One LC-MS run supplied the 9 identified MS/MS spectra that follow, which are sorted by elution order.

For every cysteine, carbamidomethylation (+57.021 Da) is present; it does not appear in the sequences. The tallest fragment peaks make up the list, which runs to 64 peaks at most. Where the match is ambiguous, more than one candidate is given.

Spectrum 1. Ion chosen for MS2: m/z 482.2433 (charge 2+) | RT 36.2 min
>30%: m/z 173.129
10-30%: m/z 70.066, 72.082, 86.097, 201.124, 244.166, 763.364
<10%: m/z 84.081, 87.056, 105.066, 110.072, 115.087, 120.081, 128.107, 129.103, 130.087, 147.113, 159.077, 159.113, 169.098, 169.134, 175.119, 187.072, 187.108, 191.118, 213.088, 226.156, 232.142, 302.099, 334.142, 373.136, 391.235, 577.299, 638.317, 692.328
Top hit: SIADGEFPK - 99%
Error: +1.2 ppm
Labelled peaks: 70.066 (imm(P)), 84.081 (imm(K-NH3)), 86.097 (imm(L/I)), 120.081 (imm(F)), 129.103 (y1-H2O), 130.087 (y1-NH3), 147.113 (y1), 159.077 (int. AD-CO), 173.129 (a2), 187.072 (int. AD), 201.124 (b2), 226.156 (y2-H2O), 244.166 (y2), 302.099 (int. DGE), 334.142 (int. GEF), 373.136 (int. ADGE), 391.235 (y3), 577.299 (y5), 692.328 (y6), 763.364 (y7)

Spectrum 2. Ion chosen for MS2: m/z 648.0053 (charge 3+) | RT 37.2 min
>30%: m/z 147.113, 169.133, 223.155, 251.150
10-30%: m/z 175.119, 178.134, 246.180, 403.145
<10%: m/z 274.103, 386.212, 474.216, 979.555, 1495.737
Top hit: HLPVSDEYNGDRLTVVK - 90%
Error: -0.8 ppm
Labelled peaks: 147.113 (y1), 223.155 (a2), 246.180 (y2), 251.150 (b2), 1495.737 (y13)

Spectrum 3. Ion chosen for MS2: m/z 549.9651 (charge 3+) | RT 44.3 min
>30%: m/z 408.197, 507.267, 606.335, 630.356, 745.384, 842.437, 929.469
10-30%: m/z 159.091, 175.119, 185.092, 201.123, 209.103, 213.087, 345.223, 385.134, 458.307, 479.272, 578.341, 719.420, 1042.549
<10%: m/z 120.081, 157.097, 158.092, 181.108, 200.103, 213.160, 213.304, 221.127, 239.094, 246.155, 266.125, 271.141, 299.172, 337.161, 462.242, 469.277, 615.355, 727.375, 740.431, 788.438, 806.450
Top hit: HAGAAVVLSPDGDIVAR - 99%
Error: -0.3 ppm
Labelled peaks: 157.097 (int. SP-CO), 158.092 (y1-NH3), 175.119 (y1), 181.108 (a2), 185.092 (int. SP), 200.103 (int. AGA), 201.123 (int. LS), 209.103 (b2), 213.087 (int. PD), 213.160 (int. VL), 246.155 (y2), 266.125 (b3), 271.141 (int. AGAA), 299.172 (int. GAAV), 337.161 (b4), 345.223 (y3), 385.134 (int. PDGD), 408.197 (b5), 458.307 (y4), 479.272 (a6), 507.267 (b6), 578.341 (a7), 606.335 (b7), 630.356 (y6), 719.420 (b8), 727.375 (y7-H2O), 745.384 (y7), 788.438 (b9-H2O), 806.450 (b9), 842.437 (y8), 929.469 (y9), 1042.549 (y10)

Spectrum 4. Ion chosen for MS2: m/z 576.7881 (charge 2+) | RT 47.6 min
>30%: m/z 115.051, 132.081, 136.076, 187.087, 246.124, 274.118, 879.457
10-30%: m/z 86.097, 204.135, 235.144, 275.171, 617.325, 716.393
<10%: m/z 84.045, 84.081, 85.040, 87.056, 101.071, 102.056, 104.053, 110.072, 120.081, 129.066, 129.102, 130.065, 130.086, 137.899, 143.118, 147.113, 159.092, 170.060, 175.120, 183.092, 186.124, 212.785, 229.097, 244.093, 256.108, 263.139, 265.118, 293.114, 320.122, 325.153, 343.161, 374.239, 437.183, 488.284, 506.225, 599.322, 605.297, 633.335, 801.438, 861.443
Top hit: SWYVENVAGK - 99%
Error: +0.5 ppm
Labelled peaks: 84.045 (imm(E-H2O)), 84.081 (imm(K-NH3)), 87.056 (imm(N)), 101.071 (int. AG-CO), 102.056 (imm(E)), 129.066 (int. AG), 129.102 (y1-H2O), 130.086 (y1-NH3), 136.076 (imm(Y)), 147.113 (y1), 159.092 (imm(W)), 186.124 (y2-H2O), 204.135 (y2), 235.144 (int. YV-CO), 244.093 (int. EN), 246.124 (a2), 256.108 (b2-H2O), 263.139 (int. YV), 274.118 (b2), 275.171 (y3), 325.153 (int. VEN-H2O), 343.161 (int. VEN), 374.239 (y4), 437.183 (b3), 488.284 (y5), 506.225 (int. YVEN), 617.325 (y6), 716.393 (y7), 861.443 (y8-H2O), 879.457 (y8)

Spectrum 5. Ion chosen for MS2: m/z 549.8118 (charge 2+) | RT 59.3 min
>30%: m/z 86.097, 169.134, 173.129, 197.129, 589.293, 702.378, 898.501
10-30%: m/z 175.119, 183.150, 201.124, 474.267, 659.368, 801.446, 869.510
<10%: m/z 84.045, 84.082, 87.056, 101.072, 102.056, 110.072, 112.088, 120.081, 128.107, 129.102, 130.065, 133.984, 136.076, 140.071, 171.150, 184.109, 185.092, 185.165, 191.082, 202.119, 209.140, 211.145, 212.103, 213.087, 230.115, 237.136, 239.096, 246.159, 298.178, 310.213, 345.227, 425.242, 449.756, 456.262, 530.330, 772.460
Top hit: SLPVIDEVAR - 99%
Error: +0.9 ppm
Labelled peaks: 84.045 (imm(E-H2O)), 86.097 (imm(L/I)), 102.056 (imm(E)), 112.088 (imm(R-NH3)), 169.134 (int. PV-CO), 173.129 (a2), 175.119 (y1), 183.150 (int. LP-CO), 197.129 (int. PV), 201.124 (b2), 211.145 (int. LP), 246.159 (y2), 298.178 (b3), 310.213 (int. LPV), 345.227 (y3), 425.242 (int. PVID), 449.756 (y8^2), 456.262 (y4-H2O), 474.267 (y4), 589.293 (y5), 702.378 (y6), 801.446 (y7), 898.501 (y8)

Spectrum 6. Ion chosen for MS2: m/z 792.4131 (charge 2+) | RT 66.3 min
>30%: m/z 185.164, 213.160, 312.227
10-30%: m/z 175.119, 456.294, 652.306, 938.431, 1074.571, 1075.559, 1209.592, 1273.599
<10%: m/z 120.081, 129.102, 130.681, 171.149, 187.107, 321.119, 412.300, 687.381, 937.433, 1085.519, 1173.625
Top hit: LVVSTFADVSGVM[Oxidation]SR - 90%
Error: +5.8 ppm
Labelled peaks: 120.081 (imm(F)), 175.119 (y1), 185.164 (a2), 187.107 (int. VS), 213.160 (b2), 312.227 (b3), 652.306 (y6), 937.433 (y9)

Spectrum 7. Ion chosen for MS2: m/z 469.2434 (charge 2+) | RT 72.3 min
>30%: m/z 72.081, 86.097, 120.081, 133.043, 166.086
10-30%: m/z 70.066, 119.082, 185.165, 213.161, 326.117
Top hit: VIGAVATCF - 90%
Error: -1.7 ppm
Labelled peaks: 72.081 (imm(V)), 86.097 (imm(L/I)), 120.081 (imm(F)), 133.043 (imm(C(cam))), 166.086 (y1), 185.165 (a2), 213.161 (b2), 326.117 (y2)

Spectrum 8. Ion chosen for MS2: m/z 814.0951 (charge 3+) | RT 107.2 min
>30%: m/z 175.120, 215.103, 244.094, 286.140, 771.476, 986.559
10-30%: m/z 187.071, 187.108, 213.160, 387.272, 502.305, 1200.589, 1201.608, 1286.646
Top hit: DAGVDVLVVDTANGQSQGVIDLVR - 90%
Error: +1.2 ppm; Source protein: IMP dehydrogenase (guaB, A0ACD4B9H0)
Labelled peaks: 175.120 (y1), 187.071 (b2), 187.108 (int. VD-CO), 213.160 (int. VL), 215.103 (int. VD), 244.094 (b3), 387.272 (y3), 502.305 (y4), 771.476 (y7), 986.559 (y9)

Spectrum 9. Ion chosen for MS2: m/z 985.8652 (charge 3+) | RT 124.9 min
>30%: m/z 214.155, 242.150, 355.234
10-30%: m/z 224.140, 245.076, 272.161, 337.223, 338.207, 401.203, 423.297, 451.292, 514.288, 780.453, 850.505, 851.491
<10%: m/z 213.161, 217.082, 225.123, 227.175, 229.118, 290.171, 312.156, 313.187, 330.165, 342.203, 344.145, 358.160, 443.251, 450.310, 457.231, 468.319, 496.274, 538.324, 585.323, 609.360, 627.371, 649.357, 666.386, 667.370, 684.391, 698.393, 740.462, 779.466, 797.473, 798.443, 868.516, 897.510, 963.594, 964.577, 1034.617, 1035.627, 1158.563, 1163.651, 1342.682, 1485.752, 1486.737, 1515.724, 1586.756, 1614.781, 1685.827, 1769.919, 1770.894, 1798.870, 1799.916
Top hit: QILISELALAEKTDEDKAGALLDEVLAS - 90%
Error: +1.3 ppm; Source protein: CarD family transcriptional regulator (NMQ05_13695, A0ACD4B3E5)
Labelled peaks: 213.161 (int. VL), 214.155 (a2), 217.082 (int. SE), 224.140 (b2-H2O), 225.123 (b2-NH3), 227.175 (int. IL), 229.118 (int. LD), 242.150 (b2), 245.076 (int. DE), 272.161 (y3-H2O), 290.171 (y3), 312.156 (int. ISE-H2O), 313.187 (int. AGAL), 330.165 (int. ISE), 337.223 (b3-H2O), 338.207 (b3-NH3), 342.203 (int. LLD), 344.145 (int. DEV), 355.234 (b3), 358.160 (int. LDE), 401.203 (int. SELA), 443.251 (int. LISE), 450.310 (b4-H2O), 451.292 (b4-NH3), 457.231 (int. LDEV), 468.319 (b4), 538.324 (b5-NH3), 585.323 (y12-NH3^2), 666.386 (b6-H2O), 667.370 (b6-NH3), 684.391 (b6), 779.466 (b7-H2O), 780.453 (b7-NH3), 797.473 (b7), 850.505 (b8-H2O), 851.491 (b8-NH3), 868.516 (b8), 963.594 (b9-H2O), 964.577 (b9-NH3), 1034.617 (b10-H2O), 1035.627 (b10-H2O iso1), 1769.919 (b16)

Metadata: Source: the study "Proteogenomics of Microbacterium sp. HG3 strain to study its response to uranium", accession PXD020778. Source species: Microbacterium sp. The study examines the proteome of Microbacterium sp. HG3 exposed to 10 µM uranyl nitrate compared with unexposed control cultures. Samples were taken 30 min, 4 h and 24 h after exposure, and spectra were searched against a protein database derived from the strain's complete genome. Sample details: strain: HG3. Digested with trypsin. Note that the instrument was Q Exactive HF.